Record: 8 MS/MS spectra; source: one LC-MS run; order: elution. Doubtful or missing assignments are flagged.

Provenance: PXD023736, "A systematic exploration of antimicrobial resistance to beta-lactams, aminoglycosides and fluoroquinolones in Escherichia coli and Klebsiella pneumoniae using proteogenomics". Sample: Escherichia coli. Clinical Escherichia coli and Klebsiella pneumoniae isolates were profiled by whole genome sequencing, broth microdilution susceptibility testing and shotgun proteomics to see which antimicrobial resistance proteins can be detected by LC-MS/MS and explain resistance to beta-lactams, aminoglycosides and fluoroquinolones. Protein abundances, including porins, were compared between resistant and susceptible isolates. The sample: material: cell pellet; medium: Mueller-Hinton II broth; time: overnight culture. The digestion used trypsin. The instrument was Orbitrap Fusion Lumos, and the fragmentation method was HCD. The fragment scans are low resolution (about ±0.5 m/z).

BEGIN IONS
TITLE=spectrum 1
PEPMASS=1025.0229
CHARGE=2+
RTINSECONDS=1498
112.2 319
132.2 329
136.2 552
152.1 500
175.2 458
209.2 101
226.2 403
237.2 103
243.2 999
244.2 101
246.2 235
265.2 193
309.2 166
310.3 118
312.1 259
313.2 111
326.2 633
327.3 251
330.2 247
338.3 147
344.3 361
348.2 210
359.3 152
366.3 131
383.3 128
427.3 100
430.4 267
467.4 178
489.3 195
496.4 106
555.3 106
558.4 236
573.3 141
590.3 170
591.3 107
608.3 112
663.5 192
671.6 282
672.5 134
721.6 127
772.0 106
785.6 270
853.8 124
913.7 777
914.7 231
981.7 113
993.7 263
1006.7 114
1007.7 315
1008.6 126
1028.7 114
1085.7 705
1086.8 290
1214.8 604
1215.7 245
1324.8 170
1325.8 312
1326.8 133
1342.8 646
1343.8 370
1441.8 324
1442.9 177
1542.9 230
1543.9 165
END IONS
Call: NQTYTVQEGDKNLQAIAR, 0.99
What each peak is:
- 136.2: Imm-Y
- 175.2: y(1)+
- 226.2: b(2)-NH3+
- 243.2: b(2)+
- 246.2: y(2)+
- 326.2: b(3)-H2O+
- 344.3: b(3)+
- 359.3: y(3)+
- 430.4: y(4)+
- 489.3: b(4)-H2O+
- 558.4: y(5)+
- 590.3: b(5)-H2O+
- 608.3: b(5)+
- 671.6: y(6)+
- 672.5: y(6)+ M+1
- 721.6: y(13)++
- 772.0: y(14)++
- 785.6: y(7)+
- 853.8: y(15)++
- 913.7: y(8)+
- 914.7: y(8)+ M+1
- 1028.7: y(9)+
- 1085.7: y(10)+
- 1086.8: y(10)+ M+1
- 1214.8: y(11)+
- 1215.7: y(11)+ M+1
- 1324.8: y(12)-H2O+
- 1325.8: y(12)-NH3+
- 1326.8: y(12)-NH3+ M+1
- 1342.8: y(12)+
- 1343.8: y(12)+ M+1
- 1441.8: y(13)+
- 1442.9: y(13)+ M+1
- 1542.9: y(14)+
- 1543.9: y(14)+ M+1

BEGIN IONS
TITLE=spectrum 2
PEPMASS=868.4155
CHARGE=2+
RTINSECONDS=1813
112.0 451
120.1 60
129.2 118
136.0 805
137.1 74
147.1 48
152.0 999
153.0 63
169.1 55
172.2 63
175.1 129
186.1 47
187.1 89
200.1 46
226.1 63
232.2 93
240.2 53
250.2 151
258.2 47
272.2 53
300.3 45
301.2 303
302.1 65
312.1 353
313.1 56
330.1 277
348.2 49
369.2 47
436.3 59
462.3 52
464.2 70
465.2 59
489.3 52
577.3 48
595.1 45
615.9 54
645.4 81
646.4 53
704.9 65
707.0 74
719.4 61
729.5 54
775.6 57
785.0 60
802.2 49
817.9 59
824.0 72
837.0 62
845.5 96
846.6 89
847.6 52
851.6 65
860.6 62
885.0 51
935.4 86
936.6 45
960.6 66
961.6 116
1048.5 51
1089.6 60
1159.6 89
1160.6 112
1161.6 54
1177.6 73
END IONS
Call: DANYIAQN(deam)AEGVTVNR, 0.60; DANYIAQNAEGVTVN(deam)R, 0.20; other, 0.20
Too few site-determining ions to place the modification firmly.
What each peak is (best match):
- 136.0: Imm-Y
- 169.1: b(2)-H2O+
- 175.1: y(1)+
- 187.1: b(2)+
- 272.2: y(2)-NH3+
- 301.2: b(3)+
- 436.3: a(4)+
- 464.2: b(4)+
- 489.3: y(4)+
- 577.3: b(5)+
- 645.4: y(6)+
- 775.6: y(14)++
- 845.5: y(8)+
- 960.6: y(9)+
- 1159.6: y(11)+

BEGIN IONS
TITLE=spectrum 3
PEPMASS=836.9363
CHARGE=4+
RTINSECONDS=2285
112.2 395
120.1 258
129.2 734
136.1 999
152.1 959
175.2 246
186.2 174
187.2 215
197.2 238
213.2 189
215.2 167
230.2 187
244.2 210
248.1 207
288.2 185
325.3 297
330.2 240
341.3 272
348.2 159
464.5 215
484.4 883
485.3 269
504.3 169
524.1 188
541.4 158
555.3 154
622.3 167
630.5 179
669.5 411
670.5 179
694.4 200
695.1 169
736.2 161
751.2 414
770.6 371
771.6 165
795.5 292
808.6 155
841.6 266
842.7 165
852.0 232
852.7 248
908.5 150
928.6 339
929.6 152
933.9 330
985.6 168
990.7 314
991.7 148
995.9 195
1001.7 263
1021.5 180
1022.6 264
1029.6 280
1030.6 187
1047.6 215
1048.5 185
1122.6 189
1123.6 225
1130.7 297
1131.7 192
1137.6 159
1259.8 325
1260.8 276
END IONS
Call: ITQPDKYSGFLNNYSDLKETTSATGKPVLR selected as M+1, 0.85; other, 0.15
What each peak is:
- 120.1: Imm-F
- 136.1: Imm-Y
- 175.2: y(1)+
- 187.2: a(2)+
- 197.2: b(2)-H2O+
- 215.2: b(2)+
- 288.2: y(2)+
- 325.3: b(3)-H2O+
- 484.4: y(4)+
- 485.3: y(4)+ M+1
- 555.3: b(5)+
- 630.5: y(12)++
- 669.5: y(6)+
- 670.5: y(6)+ M+1
- 751.2: y(14)++
- 770.6: y(7)+
- 771.6: y(7)+ M+1
- 808.6: y(15)++
- 841.6: y(8)+
- 842.7: y(8)+ M+1
- 852.0: y(16)++
- 928.6: y(9)+
- 929.6: y(9)+ M+1
- 933.9: y(17)++
- 990.7: y(18)++
- 1029.6: y(10)+
- 1030.6: y(10)+ M+1
- 1047.6: y(19)++
- 1130.7: y(11)+
- 1131.7: y(11)+ M+1
- 1137.6: b(10)+
- 1259.8: y(12)+
- 1260.8: y(12)+ M+1

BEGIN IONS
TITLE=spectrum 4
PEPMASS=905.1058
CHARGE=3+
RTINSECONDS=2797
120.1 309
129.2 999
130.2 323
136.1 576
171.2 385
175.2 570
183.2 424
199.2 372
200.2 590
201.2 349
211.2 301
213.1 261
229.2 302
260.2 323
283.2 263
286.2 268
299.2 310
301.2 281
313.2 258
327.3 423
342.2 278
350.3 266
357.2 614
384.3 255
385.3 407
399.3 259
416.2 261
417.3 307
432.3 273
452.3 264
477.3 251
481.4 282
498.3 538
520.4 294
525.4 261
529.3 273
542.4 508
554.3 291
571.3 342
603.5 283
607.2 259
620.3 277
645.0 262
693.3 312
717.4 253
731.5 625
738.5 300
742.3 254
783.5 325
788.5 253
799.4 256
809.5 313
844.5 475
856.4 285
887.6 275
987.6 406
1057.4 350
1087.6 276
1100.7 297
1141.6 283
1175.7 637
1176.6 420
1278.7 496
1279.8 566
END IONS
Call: AQAAHQMATC(cam)AMNNILAQMN(deam)GKPLK, 0.98
What each peak is:
- 129.2: y(1)-H2O+
- 200.2: b(2)+
- 260.2: y(2)+
- 342.2: b(4)+
- 357.2: y(3)+
- 481.4: y(13)+++
- 542.4: y(5)+
- 571.3: b(11)++
- 607.2: b(6)+ or y(11)++
- 738.5: b(7)+
- 788.5: y(7)+
- 809.5: b(8)+
- 856.4: b(24)+++
- 987.6: y(9)+
- 1100.7: y(10)+
- 1141.6: b(11)+

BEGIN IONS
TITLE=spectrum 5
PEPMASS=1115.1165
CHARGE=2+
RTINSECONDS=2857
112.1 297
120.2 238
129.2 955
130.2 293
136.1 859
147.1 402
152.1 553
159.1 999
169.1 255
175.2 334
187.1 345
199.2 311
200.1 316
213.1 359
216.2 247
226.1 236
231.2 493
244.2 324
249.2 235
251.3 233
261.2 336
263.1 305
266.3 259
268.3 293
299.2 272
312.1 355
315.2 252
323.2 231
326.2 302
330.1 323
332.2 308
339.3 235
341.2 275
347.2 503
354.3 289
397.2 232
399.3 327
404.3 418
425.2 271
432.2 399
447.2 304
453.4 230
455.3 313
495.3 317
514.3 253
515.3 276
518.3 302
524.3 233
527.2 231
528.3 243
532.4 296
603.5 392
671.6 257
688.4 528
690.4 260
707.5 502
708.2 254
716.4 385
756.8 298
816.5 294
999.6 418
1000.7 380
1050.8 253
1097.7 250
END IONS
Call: KHGGFYLGSIGGPAAVLAQGSIK selected as M+1, 0.99
What each peak is:
- 120.2: Imm-F
- 129.2: y(1)-H2O+
- 136.1: Imm-Y
- 147.1: y(1)+
- 249.2: b(2)-NH3+
- 266.3: b(2)+
- 323.2: b(3)+
- 347.2: y(3)+
- 404.3: y(4)+
- 514.3: y(5)-H2O+
- 515.3: y(5)-NH3+
- 527.2: b(5)+
- 528.3: y(11)++
- 532.4: y(5)+
- 603.5: y(6)+
- 690.4: b(6)+
- 707.5: b(15)++
- 716.4: y(7)+
- 1050.8: y(22)++

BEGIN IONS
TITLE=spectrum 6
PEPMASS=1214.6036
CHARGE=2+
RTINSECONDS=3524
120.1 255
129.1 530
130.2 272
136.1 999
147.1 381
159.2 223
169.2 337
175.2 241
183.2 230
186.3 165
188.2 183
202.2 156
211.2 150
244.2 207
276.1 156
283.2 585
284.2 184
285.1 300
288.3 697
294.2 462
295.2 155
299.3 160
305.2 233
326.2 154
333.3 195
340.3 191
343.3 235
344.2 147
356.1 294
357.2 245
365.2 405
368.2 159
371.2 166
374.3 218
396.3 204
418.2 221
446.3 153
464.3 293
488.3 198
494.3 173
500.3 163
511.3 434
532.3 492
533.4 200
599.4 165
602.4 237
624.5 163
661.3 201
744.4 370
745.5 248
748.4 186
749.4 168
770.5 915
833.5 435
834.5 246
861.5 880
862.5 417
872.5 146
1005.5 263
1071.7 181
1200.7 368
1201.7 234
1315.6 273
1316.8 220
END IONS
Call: RFLDESLPLEN(deam)GSYQDVVAFK, 0.85; other, 0.15
What each peak is:
- 120.1: Imm-F
- 129.1: a(1)+
- 136.1: Imm-Y
- 147.1: y(1)+
- 276.1: y(2)-H2O+ or a(2)+
- 294.2: y(2)+
- 365.2: y(3)+
- 446.3: y(4)-H2O+
- 464.3: y(4)+
- 532.3: b(4)+
- 533.4: b(4)+ M+1
- 661.3: b(5)+
- 748.4: b(6)+
- 833.5: a(7)+
- 861.5: b(7)+
- 862.5: b(7)+ M+1
- 1071.7: b(9)+
- 1200.7: b(10)+
- 1201.7: b(10)+ M+1
- 1315.6: b(11)+
- 1316.8: b(11)+ M+1

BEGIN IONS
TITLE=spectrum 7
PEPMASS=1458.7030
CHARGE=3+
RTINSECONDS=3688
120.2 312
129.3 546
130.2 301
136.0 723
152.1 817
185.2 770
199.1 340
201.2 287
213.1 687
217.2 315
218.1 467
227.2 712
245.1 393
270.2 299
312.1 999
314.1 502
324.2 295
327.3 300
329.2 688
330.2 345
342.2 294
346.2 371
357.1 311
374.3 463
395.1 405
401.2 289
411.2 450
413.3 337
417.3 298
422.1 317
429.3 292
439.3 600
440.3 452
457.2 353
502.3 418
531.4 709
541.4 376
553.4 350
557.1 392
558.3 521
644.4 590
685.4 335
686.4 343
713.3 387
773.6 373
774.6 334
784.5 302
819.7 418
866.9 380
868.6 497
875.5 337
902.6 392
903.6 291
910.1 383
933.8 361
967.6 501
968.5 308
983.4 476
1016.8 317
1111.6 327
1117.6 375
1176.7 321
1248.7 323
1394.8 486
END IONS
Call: VLGTGEKPAWHFTPDVTAGFTPEPSPFEQMSQEELNAQAK selected as M+2, 0.90
What each peak is:
- 120.2: Imm-F
- 185.2: a(2)+
- 201.2: y(2)-NH3+
- 213.1: b(2)+
- 218.1: y(2)+
- 270.2: b(3)+
- 346.2: y(3)+
- 417.3: y(4)+
- 531.4: y(5)+
- 644.4: y(6)+
- 685.4: b(7)+
- 773.6: y(7)+
- 868.6: b(16)++
- 875.5: b(25)+++ or y(15)++
- 902.6: y(8)+
- 903.6: y(8)+ M+1
- 1117.6: y(10)+
- 1176.7: b(11)+
- 1248.7: y(11)+

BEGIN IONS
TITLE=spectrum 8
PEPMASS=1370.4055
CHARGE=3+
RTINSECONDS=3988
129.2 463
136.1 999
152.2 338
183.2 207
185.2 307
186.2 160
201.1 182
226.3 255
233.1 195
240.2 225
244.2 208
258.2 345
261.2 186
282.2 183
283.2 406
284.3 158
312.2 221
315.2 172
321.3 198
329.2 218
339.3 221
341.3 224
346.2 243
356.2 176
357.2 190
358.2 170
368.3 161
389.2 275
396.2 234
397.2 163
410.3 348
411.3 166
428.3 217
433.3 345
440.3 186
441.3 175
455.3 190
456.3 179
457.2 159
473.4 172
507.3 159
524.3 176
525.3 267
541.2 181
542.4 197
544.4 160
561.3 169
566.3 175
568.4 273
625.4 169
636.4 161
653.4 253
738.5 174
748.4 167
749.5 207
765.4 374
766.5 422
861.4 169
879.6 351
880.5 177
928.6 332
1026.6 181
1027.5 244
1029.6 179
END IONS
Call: KPLANELLFGSLVDGGQVTVALDKEKNELTYGFQSAQK selected as M+1, 0.80; KPLANELLFGSLVDGGQVTVALDKEKN(deam)ELTYGFQSAQK, 0.10
The 1 Da shift has two readings: isotope or deamidation.
What each peak is (best match):
- 129.2: y(1)-H2O+
- 136.1: Imm-Y
- 226.3: b(2)+
- 329.2: y(3)-NH3+
- 339.3: b(3)+
- 346.2: y(3)+
- 410.3: b(4)+
- 433.3: y(4)+
- 440.3: b(8)++
- 507.3: b(5)-NH3+
- 524.3: b(5)+
- 542.4: b(10)++
- 561.3: y(5)+
- 625.4: a(6)+
- 636.4: y(11)++ or b(6)-NH3+
- 653.4: b(6)+
- 738.5: a(7)+
- 748.4: y(7)-NH3+ or b(7)-H2O+
- 749.5: b(7)-NH3+ or b(14)++
- 765.4: y(7)+
- 766.5: b(7)+
- 879.6: b(8)+
- 880.5: b(8)+ M+1
- 928.6: y(8)+
- 1026.6: b(9)+
- 1029.6: y(9)+